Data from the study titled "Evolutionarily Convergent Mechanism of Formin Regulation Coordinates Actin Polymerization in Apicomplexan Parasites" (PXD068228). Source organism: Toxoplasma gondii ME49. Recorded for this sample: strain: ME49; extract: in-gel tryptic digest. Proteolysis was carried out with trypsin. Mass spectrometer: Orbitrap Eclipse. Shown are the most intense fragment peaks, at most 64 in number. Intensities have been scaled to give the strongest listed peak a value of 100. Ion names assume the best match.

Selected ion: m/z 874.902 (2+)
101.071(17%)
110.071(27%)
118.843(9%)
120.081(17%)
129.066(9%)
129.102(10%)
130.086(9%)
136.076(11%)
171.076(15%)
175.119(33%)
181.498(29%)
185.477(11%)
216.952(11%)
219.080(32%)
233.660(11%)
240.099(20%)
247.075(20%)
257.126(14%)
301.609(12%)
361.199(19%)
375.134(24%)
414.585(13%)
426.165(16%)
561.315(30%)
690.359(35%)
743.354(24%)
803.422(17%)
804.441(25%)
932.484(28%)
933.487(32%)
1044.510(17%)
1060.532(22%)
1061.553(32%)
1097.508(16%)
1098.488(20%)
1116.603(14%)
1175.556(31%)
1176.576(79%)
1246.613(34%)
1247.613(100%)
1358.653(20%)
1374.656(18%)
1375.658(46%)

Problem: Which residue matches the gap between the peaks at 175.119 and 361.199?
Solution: The gap equals 186.080 and corresponds to tryptophan (W), which has a residue mass of 186.079.

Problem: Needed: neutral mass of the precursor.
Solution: 1747.789 Da, i.e. (m/z − 1.00728) × 2.

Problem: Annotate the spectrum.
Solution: 175.119 (y_1 +R); 361.199 (y_2 +W); 561.315 (y_4 +SI); 690.359 (y_5 +E); 932.484 (y_7 +EL); 1246.613 (y_10 +ADQ); 1374.656 (y_11 +Q); 247.075 (b_2 +DM); 375.134 (b_3 +Q); 743.354 (y_12-NH3 2+); 219.080 (a_2); 101.071 (Imm-Q); 933.487 (y_7 13C)

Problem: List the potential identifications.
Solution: DMQQADQELESIWR (almost certain, 99%)

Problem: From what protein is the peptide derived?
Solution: Citrate synthase (TGME49_263130, A0A125YJE0), residues 467 to 480.

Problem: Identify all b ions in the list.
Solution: b2 and b3.

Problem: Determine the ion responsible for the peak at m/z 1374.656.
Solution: The annotation at m/z 1374.656 is y_11, which stands for the last 11 residues (QADQELESIWR), charge 1+.